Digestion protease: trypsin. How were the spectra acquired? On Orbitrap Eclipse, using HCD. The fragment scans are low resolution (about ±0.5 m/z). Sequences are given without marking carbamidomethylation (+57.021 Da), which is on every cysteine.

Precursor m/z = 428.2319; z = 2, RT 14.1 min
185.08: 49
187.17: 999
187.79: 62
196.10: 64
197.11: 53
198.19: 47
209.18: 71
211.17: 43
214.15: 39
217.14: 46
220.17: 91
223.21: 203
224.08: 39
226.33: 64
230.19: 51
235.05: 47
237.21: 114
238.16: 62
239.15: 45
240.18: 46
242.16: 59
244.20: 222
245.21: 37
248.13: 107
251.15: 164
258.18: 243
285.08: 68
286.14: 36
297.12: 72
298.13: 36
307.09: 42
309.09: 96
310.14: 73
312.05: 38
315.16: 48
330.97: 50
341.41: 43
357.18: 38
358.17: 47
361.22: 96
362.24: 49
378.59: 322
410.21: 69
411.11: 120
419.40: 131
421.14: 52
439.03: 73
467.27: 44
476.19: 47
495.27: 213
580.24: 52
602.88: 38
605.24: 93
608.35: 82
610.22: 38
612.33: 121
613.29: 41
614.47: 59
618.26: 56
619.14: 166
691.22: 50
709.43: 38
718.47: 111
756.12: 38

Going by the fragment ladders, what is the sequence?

Neutral mass 854.449 Da (precursor m/z 428.2319, 2+).

From the C-terminus, the y series, with water plus one proton (19.018) as its origin:
y2 248.13: +229.11 = possibly D + N, or K/Q + T (order not shown)
y3 361.22: +113.09 = L/I
y4 476.19: +114.97 = D
y5 605.24: +129.05 = E
y6 718.47: +113.23 = L/I
Last y -> MH+ (whole peptide): 136.99 = H

b ladder from the N-terminus, baseline proton = 1.007:
b2 251.15: +250.14 = possibly H + L/I, or S + Y (order not shown)
b4 495.27: +244.12 = possibly D + E, or F + P, or L/I + M, or M(+15.99) + P (order not shown)
b5 608.35: +113.08 = L/I
b6 709.43: +101.08 = T
From the final b ion to the full peptide (MH+, water subtracted): 128.02 = K/Q

Result: HIEDLTK, 854.450 Da (calculated). Telling L from I or K from Q takes more than these masses.

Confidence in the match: 0.99
What each peak is:
248.13  y2
361.22  y3
476.19  y4
605.24  y5
718.47  y6
251.15  b2
495.27  b4
608.35  b5
709.43  b6
223.21  a2
467.27  a4
419.40  parent-18^2